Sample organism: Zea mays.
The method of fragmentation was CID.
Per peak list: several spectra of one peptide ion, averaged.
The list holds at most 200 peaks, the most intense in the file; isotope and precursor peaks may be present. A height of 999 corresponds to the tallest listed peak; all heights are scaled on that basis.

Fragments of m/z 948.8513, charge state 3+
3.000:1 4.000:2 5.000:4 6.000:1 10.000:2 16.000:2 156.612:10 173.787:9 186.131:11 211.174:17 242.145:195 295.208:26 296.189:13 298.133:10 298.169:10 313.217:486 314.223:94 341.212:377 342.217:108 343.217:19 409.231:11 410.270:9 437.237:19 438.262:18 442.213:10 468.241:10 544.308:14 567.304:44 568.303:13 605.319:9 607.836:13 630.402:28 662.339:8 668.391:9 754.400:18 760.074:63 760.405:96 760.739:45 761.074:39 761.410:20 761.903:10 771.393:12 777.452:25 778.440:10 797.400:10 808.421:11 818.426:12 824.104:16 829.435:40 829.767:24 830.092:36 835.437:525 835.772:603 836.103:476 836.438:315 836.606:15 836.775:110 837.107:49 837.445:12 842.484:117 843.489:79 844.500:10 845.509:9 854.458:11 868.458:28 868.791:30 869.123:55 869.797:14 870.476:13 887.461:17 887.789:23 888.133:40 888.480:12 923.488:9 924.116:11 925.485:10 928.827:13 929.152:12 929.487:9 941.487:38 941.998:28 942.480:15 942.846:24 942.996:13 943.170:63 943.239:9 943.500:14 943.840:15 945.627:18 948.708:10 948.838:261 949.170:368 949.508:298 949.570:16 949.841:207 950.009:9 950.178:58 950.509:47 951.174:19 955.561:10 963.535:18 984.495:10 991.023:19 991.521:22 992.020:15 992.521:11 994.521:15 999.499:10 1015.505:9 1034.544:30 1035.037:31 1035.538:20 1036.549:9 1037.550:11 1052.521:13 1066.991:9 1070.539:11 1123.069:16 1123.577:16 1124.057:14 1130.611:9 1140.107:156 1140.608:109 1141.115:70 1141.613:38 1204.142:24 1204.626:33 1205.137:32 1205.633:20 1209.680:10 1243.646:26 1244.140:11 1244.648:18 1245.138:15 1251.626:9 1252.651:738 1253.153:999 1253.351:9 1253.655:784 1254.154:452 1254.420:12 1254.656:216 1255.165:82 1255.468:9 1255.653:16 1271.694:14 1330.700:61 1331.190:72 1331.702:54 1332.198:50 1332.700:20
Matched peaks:
* 630.40 = y5+
* 842.48 = y7+
* 955.56 = y8+
* 607.84 = y11++
* 1271.69 = y12+
* 818.43 = y15++
* 941.49 = y17++
* 991.02 = y18++
* 1034.54 = y19++
* 1204.14 = y22++
* 1252.65 = y23++
* 868.46 = y24+++
* 1330.70 = y25++
* 887.46 = y25+++
* 242.15 = b3+
* 341.21 = b4+
* 438.26 = b5+
* 567.30 = b6+
* 777.45 = b8+
* 963.54 = b10+
* 1209.68 = b12+
* 1130.61 = y21-H2O++
* 1243.65 = y23-H2O++
* 313.22 = a4+
* 410.27 = a5+
* 942.85 = precursor-H2O+++
* 943.17 = precursor-NH3+++
* 948.84 = precursor+++
* 298.17 = int. PLS
* 437.24 = int. PEPL
* 544.31 = int. PLSVF
* 314.22 = a4+ isotope
* 342.22 = b4+ isotope
* 343.22 = b4+ 2nd isotope
* 568.30 = b6+ isotope
* 843.49 = y7+ isotope
* 844.50 = y7+ 2nd isotope
* 845.51 = y7+ 3rd isotope
* 868.79 = y24+++ isotope
* 869.12 = y24+++ 2nd isotope
* 887.79 = y25+++ isotope
* 888.13 = y25+++ 2nd isotope
* 888.48 = y25+++ 3rd isotope
* 942.00 = y17++ isotope
* 943.50 = precursor-NH3+++ isotope
* 943.84 = precursor-NH3+++ 2nd isotope
* 949.17 = precursor+++ isotope
* 949.51 = precursor+++ 2nd isotope
* 949.84 = precursor+++ 3rd isotope
* 991.52 = y18++ isotope
* 992.02 = y18++ 2nd isotope
* 992.52 = y18++ 3rd isotope
* 1035.04 = y19++ isotope
* 1035.54 = y19++ 2nd isotope
* 1204.63 = y22++ isotope
* 1205.14 = y22++ 2nd isotope
* 1205.63 = y22++ 3rd isotope
* 1244.14 = y23-H2O++ isotope
* 1244.65 = y23-H2O++ 2nd isotope
* 1245.14 = y23-H2O++ 3rd isotope
* 1253.15 = y23++ isotope
* 1253.66 = y23++ 2nd isotope
* 1254.15 = y23++ 3rd isotope
* 1331.19 = y25++ isotope
* 1331.70 = y25++ 2nd isotope
* 1332.20 = y25++ 3rd isotope
Hits: {"AIGVPEPLSVFVNSYGTGTIPDKEILK": "almost certain"}
Modifications: none; Elemental formula: C131H210N30O40; Calculated monoisotopic mass: 2843.5321 Da; Share of listed intensity explained: 63%; Cleavages seen: 14 of 26; Order taken from the database: A1-I2, P7-L8, F11-V12, N13-Y15, T17-T19, P21-D22, K23-K27